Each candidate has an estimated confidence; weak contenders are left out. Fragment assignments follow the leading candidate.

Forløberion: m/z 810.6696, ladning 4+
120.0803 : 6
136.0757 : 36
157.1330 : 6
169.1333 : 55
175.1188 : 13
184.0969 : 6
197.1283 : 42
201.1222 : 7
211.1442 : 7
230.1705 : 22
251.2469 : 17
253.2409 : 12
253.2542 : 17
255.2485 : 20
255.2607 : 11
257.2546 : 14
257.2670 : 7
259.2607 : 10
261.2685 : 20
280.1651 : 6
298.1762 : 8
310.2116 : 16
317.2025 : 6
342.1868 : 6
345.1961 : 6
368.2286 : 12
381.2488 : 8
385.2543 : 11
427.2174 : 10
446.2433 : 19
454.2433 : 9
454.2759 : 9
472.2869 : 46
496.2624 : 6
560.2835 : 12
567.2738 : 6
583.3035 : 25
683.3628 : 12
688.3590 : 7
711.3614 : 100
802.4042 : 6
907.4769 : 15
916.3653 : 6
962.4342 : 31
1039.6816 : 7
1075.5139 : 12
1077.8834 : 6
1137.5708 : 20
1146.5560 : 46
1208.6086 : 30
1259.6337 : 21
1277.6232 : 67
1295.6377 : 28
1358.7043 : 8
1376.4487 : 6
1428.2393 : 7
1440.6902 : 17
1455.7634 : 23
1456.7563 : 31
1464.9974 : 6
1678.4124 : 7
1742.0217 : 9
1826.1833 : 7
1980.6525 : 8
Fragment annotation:
m/z 175.1188: y1
m/z 385.2543: y3
m/z 472.2869: y4
m/z 688.3590: y6
m/z 802.4042: y7
m/z 962.4342: y8
m/z 1075.5139: y9
m/z 1146.5560: y10
m/z 1259.6337: y11
m/z 1358.7043: y12
m/z 1455.7634: y13
m/z 446.2433: b2
m/z 583.3035: b3
m/z 711.3614: b4
m/z 907.4769: b6
m/z 454.2433: b6++
m/z 1137.5708: b8
m/z 1208.6086: b9
m/z 1295.6377: b10
m/z 368.2286: y3-NH3
m/z 454.2759: y4-H2O
m/z 560.2835: b8-H2O++
m/z 1277.6232: b10-H2O
m/z 1440.6902: b11-H2O
m/z 683.3628: a4
m/z 169.1333: PV-CO internal
m/z 197.1283: PV internal
m/z 201.1222: VT internal
m/z 211.1442: IP internal
m/z 280.1651: PVT-H2O internal
m/z 298.1762: PVT internal
m/z 310.2116: IPV internal
m/z 381.2488: PVIA internal
m/z 427.2174: PVTE internal
m/z 136.0757: Y immonium
m/z 230.1705: cleaved tag
m/z 1456.7563: y13 isotope
Possible sequences:
1) (+229.16)-TDHQPVTEASYVNIPVIALC(+57.02)NTDSPLR 99%
Formula: C138[13C]4H228N37[15N]O46S
Precursor error: -0.1 ppm
Source protein: Small ribosomal subunit protein uS2 (MGAL_10B014739, A0A8B6EKC0)
Position in protein: 129-155
Observed mass: 3238.649 Da
Order taken from the database: T1-D2, P5-V6, T7-E8, Y11-I14, T22-D23, P25-L26

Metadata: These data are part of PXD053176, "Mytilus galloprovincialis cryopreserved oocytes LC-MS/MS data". The material is from Mytilus galloprovincialis. Experimental condition: material: oocytes; multiplexed conditions: seawater control, DMSO 1.5 M, ethylene glycol 1.5 M, each cryoprotectant with flash freezing or monitored slow freezing; fraction: 5. Protease for the digest: trypsin. The mass spectrometer used for acquisition was LTQ Orbitrap Elite.